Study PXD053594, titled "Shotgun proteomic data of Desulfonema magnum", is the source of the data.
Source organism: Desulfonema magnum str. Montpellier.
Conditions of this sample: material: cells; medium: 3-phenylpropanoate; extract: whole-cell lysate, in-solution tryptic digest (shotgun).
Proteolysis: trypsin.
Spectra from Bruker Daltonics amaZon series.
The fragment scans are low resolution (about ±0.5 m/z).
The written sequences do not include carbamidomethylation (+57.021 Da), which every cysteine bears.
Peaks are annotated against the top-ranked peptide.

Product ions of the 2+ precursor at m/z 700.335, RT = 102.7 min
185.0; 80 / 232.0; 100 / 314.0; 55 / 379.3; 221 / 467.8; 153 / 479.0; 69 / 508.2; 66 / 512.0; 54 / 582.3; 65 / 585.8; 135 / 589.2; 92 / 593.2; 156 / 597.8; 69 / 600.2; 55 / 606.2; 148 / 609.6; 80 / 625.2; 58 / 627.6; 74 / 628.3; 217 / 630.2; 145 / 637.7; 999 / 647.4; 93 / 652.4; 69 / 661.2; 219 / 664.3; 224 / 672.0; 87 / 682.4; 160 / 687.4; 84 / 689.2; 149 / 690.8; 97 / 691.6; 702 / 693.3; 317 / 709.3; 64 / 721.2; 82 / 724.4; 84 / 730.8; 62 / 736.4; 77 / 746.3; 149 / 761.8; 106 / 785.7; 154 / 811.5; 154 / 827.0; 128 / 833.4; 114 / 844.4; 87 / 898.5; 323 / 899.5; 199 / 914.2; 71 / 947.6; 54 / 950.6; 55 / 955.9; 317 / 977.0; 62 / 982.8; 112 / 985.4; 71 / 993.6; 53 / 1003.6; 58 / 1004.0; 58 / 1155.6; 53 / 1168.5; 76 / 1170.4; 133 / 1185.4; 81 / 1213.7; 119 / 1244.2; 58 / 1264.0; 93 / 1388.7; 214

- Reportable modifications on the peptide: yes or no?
  The answer is no.

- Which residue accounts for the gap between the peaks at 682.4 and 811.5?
  Difference 129.1, in line with glutamate (E) (residue mass 129.0).

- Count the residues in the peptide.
  13 residues.

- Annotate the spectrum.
  y2 +GR at 232.0, y3 +F at 379.3, y6 +TMA at 682.4, y7 +E at 811.5, y8 +S at 898.5, y11 +SSI at 1185.4, b6 at 589.2, b9 +ETM at 950.6, b10-H2O at 1003.6, parent-H2O++ at 691.6, y8 iso1 at 899.5

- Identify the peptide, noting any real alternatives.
  * TLSSISETMAFGR - confident, 98%

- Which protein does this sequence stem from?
  Cyclic nucleotide-binding domain-containing protein (dnm_041990, A0A975BM04), residues 73 to 85.

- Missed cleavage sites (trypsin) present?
  No missed cleavages.